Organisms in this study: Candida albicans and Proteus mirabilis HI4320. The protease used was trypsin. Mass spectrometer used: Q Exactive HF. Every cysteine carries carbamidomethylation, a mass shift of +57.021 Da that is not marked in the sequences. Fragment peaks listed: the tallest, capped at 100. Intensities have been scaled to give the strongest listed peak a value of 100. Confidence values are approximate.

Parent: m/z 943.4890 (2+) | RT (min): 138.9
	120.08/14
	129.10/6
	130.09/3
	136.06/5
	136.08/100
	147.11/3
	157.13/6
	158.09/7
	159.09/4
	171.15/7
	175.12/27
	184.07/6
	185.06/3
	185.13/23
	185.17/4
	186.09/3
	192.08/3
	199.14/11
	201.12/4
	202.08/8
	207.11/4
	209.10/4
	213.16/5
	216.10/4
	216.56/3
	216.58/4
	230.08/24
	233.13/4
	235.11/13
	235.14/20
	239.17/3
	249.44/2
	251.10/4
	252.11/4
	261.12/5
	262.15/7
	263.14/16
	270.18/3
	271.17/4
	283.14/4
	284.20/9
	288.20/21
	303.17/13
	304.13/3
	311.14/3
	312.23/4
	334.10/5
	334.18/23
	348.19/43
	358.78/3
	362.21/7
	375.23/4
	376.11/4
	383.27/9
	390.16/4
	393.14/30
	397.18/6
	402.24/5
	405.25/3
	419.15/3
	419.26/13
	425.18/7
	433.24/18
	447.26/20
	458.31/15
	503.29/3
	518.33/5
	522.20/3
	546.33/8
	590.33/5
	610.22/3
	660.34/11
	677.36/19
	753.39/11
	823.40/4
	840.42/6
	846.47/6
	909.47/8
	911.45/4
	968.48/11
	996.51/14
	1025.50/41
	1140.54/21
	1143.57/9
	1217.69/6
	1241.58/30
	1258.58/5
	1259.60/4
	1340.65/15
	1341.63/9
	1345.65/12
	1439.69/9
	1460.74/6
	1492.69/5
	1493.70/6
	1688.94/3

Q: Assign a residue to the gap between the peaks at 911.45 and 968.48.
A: A difference of 57.03 is observed; it matches glycine (G), residue mass 57.02.

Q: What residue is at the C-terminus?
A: R, arginine.

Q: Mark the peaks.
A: {"imm. Y": 136.08, "a2": 157.13, "y1-NH3": 158.09, "internal-VV-CO": 171.15, "y1": 175.12, "b2": 185.13, "internal-GGA": 186.09, "internal-VV": 199.14, "internal-VT": 201.12, "internal-AY-CO": 207.11, "internal-N[Deamidated]GG": 230.08, "internal-YP-CO": 233.13, "internal-AY": 235.11, "internal-YV-CO": 235.14, "internal-YP": 261.12, "internal-YV": 263.14, "y2-NH3": 271.17, "y2": 288.20, "internal-AYV": 334.18, "b3": 348.19, "internal-YVV": 362.21, "internal-PYE": 390.16, "a4": 419.26, "internal-AYVV": 433.24, "b4": 447.26, "a5": 518.33, "b5": 546.33, "y5-NH3": 660.34, "y5": 677.36, "y6-NH3": 823.40, "y6": 840.42, "y7": 911.45, "y8": 968.48, "y9": 1025.50, "y10": 1140.54, "y11": 1241.58, "y12": 1340.65, "y13": 1439.69}

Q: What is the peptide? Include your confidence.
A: IAYVVVTN[Deamidated]GGAYPYELR (confident)

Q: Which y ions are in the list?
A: y1, y2, y5, y6, y7, y8, y9, y10, y11, y12 and y13.

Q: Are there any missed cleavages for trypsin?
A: Missed cleavages: none.